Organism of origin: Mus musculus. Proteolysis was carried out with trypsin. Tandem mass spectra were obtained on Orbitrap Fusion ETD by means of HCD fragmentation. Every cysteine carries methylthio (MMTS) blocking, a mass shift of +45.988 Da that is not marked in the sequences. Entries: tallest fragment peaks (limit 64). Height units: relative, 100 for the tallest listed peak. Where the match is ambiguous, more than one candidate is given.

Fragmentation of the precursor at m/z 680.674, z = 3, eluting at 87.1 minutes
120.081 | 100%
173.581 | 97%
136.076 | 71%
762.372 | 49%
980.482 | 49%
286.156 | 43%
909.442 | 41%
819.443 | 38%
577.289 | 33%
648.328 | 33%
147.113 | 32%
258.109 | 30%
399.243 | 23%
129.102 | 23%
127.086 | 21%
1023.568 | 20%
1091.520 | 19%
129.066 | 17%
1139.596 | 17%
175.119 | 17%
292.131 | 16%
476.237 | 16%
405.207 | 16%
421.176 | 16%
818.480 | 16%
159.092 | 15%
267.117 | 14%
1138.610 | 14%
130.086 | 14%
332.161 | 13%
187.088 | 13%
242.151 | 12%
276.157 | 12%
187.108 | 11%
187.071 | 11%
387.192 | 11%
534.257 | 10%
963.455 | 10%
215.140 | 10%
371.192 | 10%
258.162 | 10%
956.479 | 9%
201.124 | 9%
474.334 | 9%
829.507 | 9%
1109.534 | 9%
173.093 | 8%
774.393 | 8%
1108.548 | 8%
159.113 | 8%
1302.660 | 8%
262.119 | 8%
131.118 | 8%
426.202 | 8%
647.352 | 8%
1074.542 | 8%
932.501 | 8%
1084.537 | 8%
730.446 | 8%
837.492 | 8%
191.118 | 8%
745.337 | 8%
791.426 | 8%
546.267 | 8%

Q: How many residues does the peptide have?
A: The peptide has 17 residues.

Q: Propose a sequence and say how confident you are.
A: VWLYQELQAFNATAEEK (confidence 99%)

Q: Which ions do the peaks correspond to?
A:
147.11: y1
276.16: y2
405.21: y3
476.24: y4
577.29: y5
648.33: y6
762.37: y7
909.44: y8
980.48: y9
1108.55: y10
286.16: b2
399.24: b3
932.50: b7
129.10: y1-H2O
130.09: y1-NH3
387.19: y3-H2O
745.34: y7-NH3
963.46: y9-NH3
1091.52: y10-NH3
546.27: y10-NH3++
258.16: a2
173.09: int(AT)
242.15: int(LQ)
258.11: int(QE)
262.12: int(FN)
292.13: int(YQ)
421.18: int(YQE)
120.08: imm. F
136.08: imm. Y
159.09: imm. W

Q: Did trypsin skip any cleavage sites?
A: Zero.

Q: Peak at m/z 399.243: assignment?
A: m/z 399.243 is b3: the first 3 residues (VWL), charge 1+.

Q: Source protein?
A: Secretoglobin family 2B member 20 (Scgb2b20, Q9JI02), residues 40 to 56.